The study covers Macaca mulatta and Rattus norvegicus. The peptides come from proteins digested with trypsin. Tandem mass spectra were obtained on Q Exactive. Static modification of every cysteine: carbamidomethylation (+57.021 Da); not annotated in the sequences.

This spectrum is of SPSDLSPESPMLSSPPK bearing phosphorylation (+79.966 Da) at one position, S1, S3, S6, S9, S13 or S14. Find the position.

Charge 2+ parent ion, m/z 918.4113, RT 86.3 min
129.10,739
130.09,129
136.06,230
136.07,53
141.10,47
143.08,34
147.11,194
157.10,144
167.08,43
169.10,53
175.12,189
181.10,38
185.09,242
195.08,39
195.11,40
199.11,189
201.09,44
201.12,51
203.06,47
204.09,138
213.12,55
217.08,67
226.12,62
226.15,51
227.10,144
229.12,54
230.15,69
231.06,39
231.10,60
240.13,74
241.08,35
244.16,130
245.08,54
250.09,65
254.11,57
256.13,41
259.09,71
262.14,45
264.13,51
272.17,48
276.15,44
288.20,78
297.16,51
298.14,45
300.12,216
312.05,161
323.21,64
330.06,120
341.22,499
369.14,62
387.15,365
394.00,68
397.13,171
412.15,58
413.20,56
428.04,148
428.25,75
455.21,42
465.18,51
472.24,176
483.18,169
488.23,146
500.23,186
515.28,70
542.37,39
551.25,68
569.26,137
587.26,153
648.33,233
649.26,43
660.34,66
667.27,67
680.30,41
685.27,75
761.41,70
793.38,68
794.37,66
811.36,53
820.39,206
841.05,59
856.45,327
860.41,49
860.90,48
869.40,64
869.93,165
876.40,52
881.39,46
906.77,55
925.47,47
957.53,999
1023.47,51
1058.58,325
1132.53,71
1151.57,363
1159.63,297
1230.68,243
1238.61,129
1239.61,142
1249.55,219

The peptide is SPSDLSPES[Phospho]PMLSSPPK, with the modification on S9. S9, not S6, is consistent with b6 at 587.26, y9 at 1023.47 and y11 at 1249.55. The modification must be on S9, not on S13, to fit y5 at 515.28 and y8 at 856.45. The modification must be on S9, not on S14, to fit y4 at 428.25, y5 at 515.28 and y8 at 856.45.

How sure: confident
Assignments: 129.10 [y1-H2O]; 130.09 [y1-NH3]; 147.11 [y1]; 157.10 [a2]; 167.08 [b2-H2O]; 185.09 [b2]; 226.15 [y2-H2O]; 244.16 [y2]; 254.11 [b3-H2O]; 300.12 [internal-PSD]; 323.21 [y3-H2O]; 341.22 [y3]; 369.14 [b4-H2O]; 387.15 [b4]; 413.20 [internal-PSDL]; 428.25 [y4]; 472.24 [a5]; 500.23 [b5]; 515.28 [y5]; 569.26 [b6-H2O]; 587.26 [b6]; 856.45 [y8]; 925.47 [y9-H3PO4]; 1023.47 [y9]; 1151.57 [y11-H3PO4]; 1238.61 [y12-H3PO4]; 1239.61 [y12-H3PO4 M+1]; 1249.55 [y11]